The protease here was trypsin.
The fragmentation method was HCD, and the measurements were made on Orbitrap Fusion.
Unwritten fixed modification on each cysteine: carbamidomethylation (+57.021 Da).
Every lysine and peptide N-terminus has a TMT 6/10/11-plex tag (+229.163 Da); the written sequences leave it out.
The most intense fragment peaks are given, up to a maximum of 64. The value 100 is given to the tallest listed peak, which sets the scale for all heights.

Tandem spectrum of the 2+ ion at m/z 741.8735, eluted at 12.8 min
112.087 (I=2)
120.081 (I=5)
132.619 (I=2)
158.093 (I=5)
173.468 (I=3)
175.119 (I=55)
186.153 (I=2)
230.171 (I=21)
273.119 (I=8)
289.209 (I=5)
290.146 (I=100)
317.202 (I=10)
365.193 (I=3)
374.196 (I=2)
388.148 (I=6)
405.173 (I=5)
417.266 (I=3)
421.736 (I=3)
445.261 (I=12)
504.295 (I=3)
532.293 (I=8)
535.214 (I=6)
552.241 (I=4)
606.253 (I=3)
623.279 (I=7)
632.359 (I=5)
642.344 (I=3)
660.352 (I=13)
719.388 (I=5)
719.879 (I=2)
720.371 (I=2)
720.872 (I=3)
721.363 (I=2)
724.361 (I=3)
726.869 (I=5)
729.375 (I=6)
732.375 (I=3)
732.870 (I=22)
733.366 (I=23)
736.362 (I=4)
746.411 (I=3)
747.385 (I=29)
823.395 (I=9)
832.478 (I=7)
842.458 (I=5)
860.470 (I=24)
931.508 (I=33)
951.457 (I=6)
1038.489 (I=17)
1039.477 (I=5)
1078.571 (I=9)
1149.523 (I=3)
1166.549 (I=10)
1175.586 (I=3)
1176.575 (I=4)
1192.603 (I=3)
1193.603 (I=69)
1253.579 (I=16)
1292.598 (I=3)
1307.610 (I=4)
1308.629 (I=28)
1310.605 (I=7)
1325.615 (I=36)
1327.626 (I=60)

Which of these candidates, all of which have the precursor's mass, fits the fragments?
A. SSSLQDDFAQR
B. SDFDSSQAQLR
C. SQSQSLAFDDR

C, SQSQSLAFDDR.

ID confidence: confident
Assignments: Imm-R-NH3 at 112.087, Imm-F at 120.081, y1-NH3 at 158.093, y1 at 175.119, tag ion at 230.171, y2-NH3 at 273.119, a1 at 289.209, y2 at 290.146, b1 at 317.202, y3-NH3 at 388.148, y3 at 405.173, a2 at 417.266, b2 at 445.261, a3 at 504.295, b3 at 532.293, y4-NH3 at 535.214, y4 at 552.241, y5-NH3 at 606.253, y5 at 623.279, a4 at 632.359, b4-H2O at 642.344, b4 at 660.352, a5 at 719.388, b5-H2O at 729.375, precursor-H2O++ at 732.870, precursor-NH3++ at 733.366, y6 at 736.362, b5 at 747.385, y7 at 823.395, a6 at 832.478, b6-H2O at 842.458, b6 at 860.470, b7 at 931.508, y8 at 951.457, y9 at 1038.489, b8 at 1078.571, y10-NH3 at 1149.523, y10 at 1166.549, b9-H2O at 1175.586, b9-NH3 at 1176.575, b9 at 1193.603, b10 at 1308.629